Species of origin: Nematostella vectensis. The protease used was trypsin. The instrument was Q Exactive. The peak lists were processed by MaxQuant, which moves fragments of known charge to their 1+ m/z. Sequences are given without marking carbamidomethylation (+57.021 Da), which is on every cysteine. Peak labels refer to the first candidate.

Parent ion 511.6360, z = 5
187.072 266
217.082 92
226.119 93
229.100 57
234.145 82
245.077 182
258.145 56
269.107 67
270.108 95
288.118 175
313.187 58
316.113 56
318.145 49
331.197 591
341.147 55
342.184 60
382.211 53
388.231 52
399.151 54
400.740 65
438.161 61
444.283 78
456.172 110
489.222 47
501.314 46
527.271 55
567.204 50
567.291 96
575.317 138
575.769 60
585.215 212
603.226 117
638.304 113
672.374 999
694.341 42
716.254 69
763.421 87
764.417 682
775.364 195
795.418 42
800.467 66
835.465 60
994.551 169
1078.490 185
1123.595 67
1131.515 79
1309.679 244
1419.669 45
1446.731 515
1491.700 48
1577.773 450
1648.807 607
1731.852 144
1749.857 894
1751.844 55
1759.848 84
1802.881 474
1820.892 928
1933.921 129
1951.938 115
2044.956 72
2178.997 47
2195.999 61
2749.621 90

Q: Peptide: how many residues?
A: The peptide has 23 residues.

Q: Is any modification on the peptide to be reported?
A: None to report.

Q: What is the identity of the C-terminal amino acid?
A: Lysine [K].

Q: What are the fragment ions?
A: 234.145 y2, 331.197 y3, 444.283 y4, 575.317 y5, 672.374 y6, 800.467 y7, 400.740 y7++, 994.551 y9, 1123.595 y10, 1309.679 y11, 1446.731 y12, 1577.773 y13, 1648.807 y14, 1749.857 y15, 1820.892 y16, 1951.938 y17, 2195.999 y19, 187.072 b2, 288.118 b3, 603.226 b6, 313.187 y3-H2O, 1731.852 y15-H2O, 1802.881 y16-H2O, 1933.921 y17-H2O, 2178.997 y19-NH3, 270.108 b3-H2O, 341.147 b4-H2O, 456.172 b5-H2O, 585.215 b6-H2O, 716.254 b7-H2O, 217.082 internal DE-CO, 229.100 internal PM, 245.077 internal DE, 269.107 internal MH, 316.113 internal ADE, 342.184 internal PML

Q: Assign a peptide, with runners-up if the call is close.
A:
* GETADEMATAMHWEGHKPMLPSK [0.99]

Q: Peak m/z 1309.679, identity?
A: For m/z 1309.679, the assignment is y11: the last 11 residues (WEGHKPMLPSK), charge 1+.

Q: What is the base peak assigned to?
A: The peak at m/z 672.374 belongs to y6, i.e. the last 6 residues (PMLPSK), charge 1+.

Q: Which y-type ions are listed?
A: y2, y3, y4, y5, y6, y7, y9, y10, y11, y12, y13, y14, y15, y16, y17 and y19.

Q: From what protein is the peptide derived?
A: Serpin domain-containing protein (NEMVEDRAFT_v1g122048, A7SKW7), residues 37 to 59.